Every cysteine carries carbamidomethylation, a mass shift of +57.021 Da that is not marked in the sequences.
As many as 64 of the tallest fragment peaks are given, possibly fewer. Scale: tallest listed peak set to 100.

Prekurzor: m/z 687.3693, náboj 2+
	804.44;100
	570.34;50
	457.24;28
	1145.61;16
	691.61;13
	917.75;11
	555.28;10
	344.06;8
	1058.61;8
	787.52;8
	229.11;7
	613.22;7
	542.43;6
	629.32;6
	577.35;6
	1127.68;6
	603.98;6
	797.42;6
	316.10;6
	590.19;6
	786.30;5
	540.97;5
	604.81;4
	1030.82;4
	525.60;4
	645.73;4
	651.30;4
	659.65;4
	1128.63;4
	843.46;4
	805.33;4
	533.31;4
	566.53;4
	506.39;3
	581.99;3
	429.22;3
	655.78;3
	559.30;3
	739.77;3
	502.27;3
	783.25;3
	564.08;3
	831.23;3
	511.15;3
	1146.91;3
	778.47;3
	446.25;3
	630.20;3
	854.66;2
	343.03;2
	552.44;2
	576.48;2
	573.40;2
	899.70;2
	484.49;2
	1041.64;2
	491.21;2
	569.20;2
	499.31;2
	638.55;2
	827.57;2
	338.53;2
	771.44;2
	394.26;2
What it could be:
1) DVELILNGGFSPL: 0.99
Molecular formula: C63H100N14O20; Theoretical neutral mass: 1372.7238 Da; Bond coverage: 6 of 12; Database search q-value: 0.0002; From protein: Sulfate adenylyltransferase (sua1, P78937); Position in protein: 39-51; Protein's organism: Schizosaccharomyces pombe; Order not fixed by the main ion series: D1-E3, L6-N7, G8-F10, P12-L13
Annotated peaks: 229.11 [y2]; 344.06 [b3]; 429.22 [a4]; 457.24 [b4]; 502.27 [y5-H2O]; 542.43 [a5]; 552.44 [b5-H2O]; 559.30 [y6-H2O]; 570.34 [b5]; 577.35 [y6]; 787.52 [y8-NH3]; 797.42 [b7]; 804.44 [y8]; 805.33 [y8 isotope]; 1041.64 [b10-NH3]; 1058.61 [b10]; 1127.68 [b11-H2O]; 1145.61 [b11]

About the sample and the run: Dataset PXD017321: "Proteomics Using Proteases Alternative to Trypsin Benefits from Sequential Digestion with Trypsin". The sample originates from Schizosaccharomyces pombe OY26. Sample details: strain: oy26; material: whole cell lysate; extract: in-gel digest with AspN. The protease here was Asp-N. The instrument was LTQ Orbitrap Elite, and the fragmentation method was CID. MS2 resolution: low (0.5 m/z tolerance).